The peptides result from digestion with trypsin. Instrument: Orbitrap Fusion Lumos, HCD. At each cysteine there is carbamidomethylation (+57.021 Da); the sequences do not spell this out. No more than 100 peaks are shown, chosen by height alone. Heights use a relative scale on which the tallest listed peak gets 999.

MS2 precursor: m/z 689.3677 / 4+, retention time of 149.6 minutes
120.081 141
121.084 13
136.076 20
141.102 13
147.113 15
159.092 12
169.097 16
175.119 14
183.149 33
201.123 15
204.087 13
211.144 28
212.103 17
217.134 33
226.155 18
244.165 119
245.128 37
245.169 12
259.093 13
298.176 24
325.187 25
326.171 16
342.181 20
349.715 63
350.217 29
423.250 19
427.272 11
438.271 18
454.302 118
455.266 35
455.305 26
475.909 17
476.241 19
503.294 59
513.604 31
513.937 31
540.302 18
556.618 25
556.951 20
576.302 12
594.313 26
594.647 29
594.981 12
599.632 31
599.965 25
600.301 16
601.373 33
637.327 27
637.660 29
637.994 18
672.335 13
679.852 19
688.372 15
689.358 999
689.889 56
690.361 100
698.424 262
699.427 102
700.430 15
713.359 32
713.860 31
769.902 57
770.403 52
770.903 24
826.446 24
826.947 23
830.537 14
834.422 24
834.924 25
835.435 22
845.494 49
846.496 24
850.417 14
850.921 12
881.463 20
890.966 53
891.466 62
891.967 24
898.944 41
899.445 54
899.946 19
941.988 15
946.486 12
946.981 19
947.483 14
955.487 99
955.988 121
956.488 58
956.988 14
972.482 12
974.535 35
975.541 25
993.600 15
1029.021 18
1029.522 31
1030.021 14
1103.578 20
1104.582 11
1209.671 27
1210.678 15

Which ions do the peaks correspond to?
147.113 [y1] | 244.165 [y2] | 454.302 [y4] | 601.373 [y5] | 698.424 [y6] | 349.715 [y6++] | 845.494 [y7] | 423.250 [y7++] | 974.535 [y8] | 1103.578 [y9] | 211.144 [b2] | 325.187 [b3] | 438.271 [b4] | 769.902 [b13++] | 513.604 [b13+++] | 826.446 [b14++] | 890.966 [b15++] | 594.313 [b15+++] | 955.487 [b16++] | 637.327 [b16+++] | 1029.021 [b17++] | 226.155 [y2-H2O] | 1029.522 [y17-H2O++] | 946.486 [b16-H2O++] | 946.981 [b16-NH3++] | 183.149 [a2] | 212.103 [int(PN)] | 217.134 [int(FP-CO)] | 245.128 [int(FP)] | 259.093 [int(EE)] | 342.181 [int(PFP)] | 455.266 [int(PFPL)] | 120.081 [Imm-F] | 121.084 [Imm-F isotope] | 245.169 [y2 isotope] | 350.217 [y6++ isotope] | 455.305 [y4 isotope] | 513.937 [b13+++ isotope] | 594.647 [b15+++ isotope] | 594.981 [b15+++ 2nd isotope] | 637.660 [b16+++ isotope] | 637.994 [b16+++ 2nd isotope] | 699.427 [y6 isotope] | 700.430 [y6 2nd isotope] | 770.403 [b13++ isotope] | 770.903 [b13++ 2nd isotope] | 826.947 [b14++ isotope] | 846.496 [y7 isotope] | 891.466 [b15++ isotope] | 891.967 [b15++ 2nd isotope] | 947.483 [b16-NH3++ isotope] | 955.988 [b16++ isotope] | 956.488 [b16++ 2nd isotope] | 956.988 [b16++ 3rd isotope] | 975.541 [y8 isotope] | 1030.021 [y17-H2O++ isotope] | 1104.582 [y9 isotope]

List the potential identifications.
LPNLLQLHLEHN[Deamidated]N[Deamidated]LEEFPFPLPK
Confidence: 95%